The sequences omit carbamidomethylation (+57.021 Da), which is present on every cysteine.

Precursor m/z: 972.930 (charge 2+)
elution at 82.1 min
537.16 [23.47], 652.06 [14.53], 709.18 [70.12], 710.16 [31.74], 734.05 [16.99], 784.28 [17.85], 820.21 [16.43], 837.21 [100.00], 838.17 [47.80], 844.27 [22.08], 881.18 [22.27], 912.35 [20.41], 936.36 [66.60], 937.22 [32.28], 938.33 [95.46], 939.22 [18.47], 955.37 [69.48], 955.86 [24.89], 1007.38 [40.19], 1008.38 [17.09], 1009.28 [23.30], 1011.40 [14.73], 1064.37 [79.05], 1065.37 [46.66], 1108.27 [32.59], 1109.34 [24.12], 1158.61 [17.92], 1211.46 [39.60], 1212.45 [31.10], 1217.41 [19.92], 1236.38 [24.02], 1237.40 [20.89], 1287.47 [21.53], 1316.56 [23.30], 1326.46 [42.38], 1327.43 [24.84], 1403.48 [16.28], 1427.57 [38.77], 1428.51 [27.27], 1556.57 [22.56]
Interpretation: WAMETDFGAVQGDFNTR, almost certain, 99%
Modifications: none; Chemical formula: C85H121N23O28S; Calculated monoisotopic mass: 1943.8472 Da; Matched intensity: 82%; Cleavages seen: 12 of 16; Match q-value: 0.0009; Observed mass: 1943.845 Da; Peptide ends: one end was not made by the enzyme; Residues whose order the peaks leave open: W1-A2, F14-R17
Ions assigned:
y4+ 537.16
y5+ 652.06
y6+ 709.18
y6+ M+1 710.16
b6+ 734.05
y7-NH3+ 820.21
y7+ 837.21
y7+ M+1 838.17
y15++ 844.27
b7+ 881.18
y8+ 936.36
y8+ M+1 937.22
b8+ 938.33
b8+ M+1 939.22
y9+ 1007.38
y9+ M+1 1008.38
b9+ 1009.28
y10+ 1064.37
y10+ M+1 1065.37
b10+ 1108.27
b10+ M+1 1109.34
y11+ 1211.46
y11+ M+1 1212.45
b11+ 1236.38
b11+ M+1 1237.40
y12+ 1326.46
y12+ M+1 1327.43
y13+ 1427.57
y13+ M+1 1428.51
y14+ 1556.57

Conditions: The sample was prepared from Rhizobium cf. leguminosarum. Recorded for this sample: material: whole cell lysate; treatment: sulfoquinovose. Digest: trypsin. Acquisition details: instrument LTQ Orbitrap Elite, fragmentation CID. MS2 resolution: low (0.5 m/z tolerance).